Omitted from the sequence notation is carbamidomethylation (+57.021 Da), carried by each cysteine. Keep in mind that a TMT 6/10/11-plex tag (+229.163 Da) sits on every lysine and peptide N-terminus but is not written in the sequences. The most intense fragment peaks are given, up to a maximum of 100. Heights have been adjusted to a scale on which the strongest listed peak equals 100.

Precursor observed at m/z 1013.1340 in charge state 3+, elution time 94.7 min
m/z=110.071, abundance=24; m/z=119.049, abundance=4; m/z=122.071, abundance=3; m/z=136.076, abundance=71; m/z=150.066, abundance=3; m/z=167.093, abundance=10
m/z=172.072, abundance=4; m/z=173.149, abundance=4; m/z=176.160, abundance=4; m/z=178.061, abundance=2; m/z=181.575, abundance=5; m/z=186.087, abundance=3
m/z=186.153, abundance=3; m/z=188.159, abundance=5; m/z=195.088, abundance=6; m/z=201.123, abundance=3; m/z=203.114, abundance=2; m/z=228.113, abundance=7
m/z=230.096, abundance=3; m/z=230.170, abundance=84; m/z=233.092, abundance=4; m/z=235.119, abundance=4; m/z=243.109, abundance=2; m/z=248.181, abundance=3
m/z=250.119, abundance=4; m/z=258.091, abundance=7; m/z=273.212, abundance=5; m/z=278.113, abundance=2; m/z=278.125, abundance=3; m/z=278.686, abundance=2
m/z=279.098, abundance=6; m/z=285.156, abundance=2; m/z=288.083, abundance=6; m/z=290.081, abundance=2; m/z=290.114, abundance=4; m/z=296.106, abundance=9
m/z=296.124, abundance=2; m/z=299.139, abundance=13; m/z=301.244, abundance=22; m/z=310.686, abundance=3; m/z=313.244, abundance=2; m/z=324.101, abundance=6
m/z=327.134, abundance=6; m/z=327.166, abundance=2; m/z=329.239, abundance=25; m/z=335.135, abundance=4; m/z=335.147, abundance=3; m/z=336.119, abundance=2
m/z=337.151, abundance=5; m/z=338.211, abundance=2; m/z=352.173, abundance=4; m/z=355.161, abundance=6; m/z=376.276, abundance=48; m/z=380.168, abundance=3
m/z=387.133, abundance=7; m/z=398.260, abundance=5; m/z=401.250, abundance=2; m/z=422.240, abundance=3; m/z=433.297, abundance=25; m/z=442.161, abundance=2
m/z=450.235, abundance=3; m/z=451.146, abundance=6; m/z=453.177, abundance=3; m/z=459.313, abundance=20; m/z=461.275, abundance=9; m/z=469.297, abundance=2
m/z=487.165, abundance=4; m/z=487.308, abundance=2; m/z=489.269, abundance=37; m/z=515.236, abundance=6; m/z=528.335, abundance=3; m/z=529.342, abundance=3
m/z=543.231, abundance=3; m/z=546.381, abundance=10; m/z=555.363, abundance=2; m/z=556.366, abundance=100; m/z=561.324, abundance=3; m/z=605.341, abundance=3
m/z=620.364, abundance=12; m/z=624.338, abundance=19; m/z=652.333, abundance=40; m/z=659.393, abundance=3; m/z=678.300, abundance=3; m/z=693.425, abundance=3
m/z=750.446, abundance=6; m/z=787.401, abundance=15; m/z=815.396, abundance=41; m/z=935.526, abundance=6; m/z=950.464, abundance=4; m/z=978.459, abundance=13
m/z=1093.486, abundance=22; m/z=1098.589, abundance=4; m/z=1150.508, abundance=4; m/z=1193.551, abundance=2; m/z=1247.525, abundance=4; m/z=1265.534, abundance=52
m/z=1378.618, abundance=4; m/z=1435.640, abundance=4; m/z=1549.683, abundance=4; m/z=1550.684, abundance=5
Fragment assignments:
mz,ion
110.07,imm H
136.08,imm Y
167.09,int GH-CO
172.07,int GN
186.09,int GQ
195.09,int GH
230.17,intact tag
235.12,int HP
243.11,int GQG
250.12,int NY-CO
278.11,int NY
278.69,y3-CH4SO++
279.10,int YD
285.16,int IGN
288.08,int DGD
296.11,int CY-CO
299.14,int YY-CO
301.24,a1
310.69,y3++
324.10,int CY
327.13,int YY
329.24,b1
335.14,int GNY
336.12,int YDG
376.28,y1
380.17,int GQGH
442.16,int YYD
451.15,int YDGD
459.31,y2-CH4SO
461.28,a2
487.17,int CYY
489.27,b2
556.37,y3-CH4SO
620.36,y3
624.34,a3
652.33,b3
693.43,y4-CH4SO
750.45,y5-CH4SO
787.40,a4
815.40,b4
935.53,y7-CH4SO
950.46,a5
978.46,b5
1093.49,b6
1098.59,y8-CH4SO
1150.51,b7
1247.53,b8-H2O
1265.53,b8
1378.62,b9
1435.64,b10
1549.68,b11
1550.68,b11 M+1
Proposed peptide: VCYYYDGDIGNYYYGQGHPM[Oxidation]K
Conf.: strong
Molecular formula: C133[13C]8H195N29[15N]2O40S2; Precursor mass error: -0.9 ppm; Taxon: Mus musculus; Precursor neutral mass: 3036.380 Da; Residues whose order the peaks leave open: Y12-H18, P19-M20

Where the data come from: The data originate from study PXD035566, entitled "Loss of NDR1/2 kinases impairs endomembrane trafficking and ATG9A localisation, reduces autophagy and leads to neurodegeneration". Origin (species): Mus musculus. Conditions of this sample: strain: C57BL/6J background; material: hippocampus; time: postnatal day 20; extract: total proteome (phospho-enrichment flow-through), high-pH reversed-phase fraction; tmt mix: 5 control and 5 Ndr1/2 double knockout hippocampi; fraction: high-pH fraction 4. The protein sample was treated with trypsin for digestion. The mass spectrometer used was Orbitrap Eclipse, with HCD as the fragmentation method.